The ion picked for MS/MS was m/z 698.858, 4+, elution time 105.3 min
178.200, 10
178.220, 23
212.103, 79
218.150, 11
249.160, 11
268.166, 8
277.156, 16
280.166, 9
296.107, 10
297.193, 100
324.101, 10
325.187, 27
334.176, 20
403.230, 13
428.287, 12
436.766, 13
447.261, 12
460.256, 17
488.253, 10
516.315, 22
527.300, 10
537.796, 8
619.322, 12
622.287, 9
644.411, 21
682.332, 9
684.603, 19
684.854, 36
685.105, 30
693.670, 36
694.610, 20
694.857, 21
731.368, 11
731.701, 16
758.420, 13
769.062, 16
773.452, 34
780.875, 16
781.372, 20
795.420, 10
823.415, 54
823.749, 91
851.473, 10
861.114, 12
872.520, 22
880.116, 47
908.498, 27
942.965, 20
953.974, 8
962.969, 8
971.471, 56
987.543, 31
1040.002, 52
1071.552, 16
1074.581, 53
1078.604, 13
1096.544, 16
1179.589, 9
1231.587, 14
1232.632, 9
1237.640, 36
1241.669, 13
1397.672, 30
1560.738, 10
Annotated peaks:
ion	m/z
y(2)	218.150
y(4)	403.230
y(5)	516.315
y(6)	644.411
y(7)	773.452
y(8)	872.520
y(8)(2+)	436.766
y(9)	987.543
y(10)	1074.581
y(10)(2+)	537.796
y(11)	1237.640
y(11)(2+)	619.322
y(12)	1397.672
y(13)	1560.738
y(13)(2+)	780.875
y(16)(2+)	942.965
y(17)(2+)	971.471
y(18)(2+)	1040.002
y(18)(3+)	693.670
y(19)(2+)	1096.544
y(19)(3+)	731.368
y(20)(3+)	769.062
y(21)(3+)	823.415
y(22)(3+)	861.114
y(23)(3+)	880.116
y(24)(4+)	684.603
b(3)	212.103
b(4)	325.187
b(5)	488.253
b(8)	851.473
b(9)	908.498
y(17)-NH3(2+)	962.969
a(4)	297.193
a(5)	460.256
int LY-CO	249.160
int PGL	268.166
int LY	277.156
int YC(cam)-CO	296.107
int YC(cam)	324.101
int GLY	334.176
int GLYL	447.261
int YLIH	527.300
y(24)(4+) M+1	684.854
y(24)(4+) M+2	685.105
y(19)(3+) M+1	731.701
y(13)(2+) M+1	781.372
y(21)(3+) M+1	823.749
Call: GPGLYLIHGPNLYC(cam)YSDVEKLNAAK [99%]
Mods: carbamidomethylation on C14; Calculated mass: 2791.4003 Da; Matched intensity: 85%; Stretches of unproven order: P10-L12, N22-A23, A24-K25

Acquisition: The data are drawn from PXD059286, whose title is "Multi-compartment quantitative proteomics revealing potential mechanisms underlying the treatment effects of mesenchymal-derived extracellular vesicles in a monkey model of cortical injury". organism=Macaca mulatta. Conditions of this sample: material: depleted plasma; health: cortical injury of primary motor cortex; time: 14 days after injury (before second infusion). Digest: trypsin. Note that the data were acquired on Orbitrap Fusion Lumos with HCD fragmentation.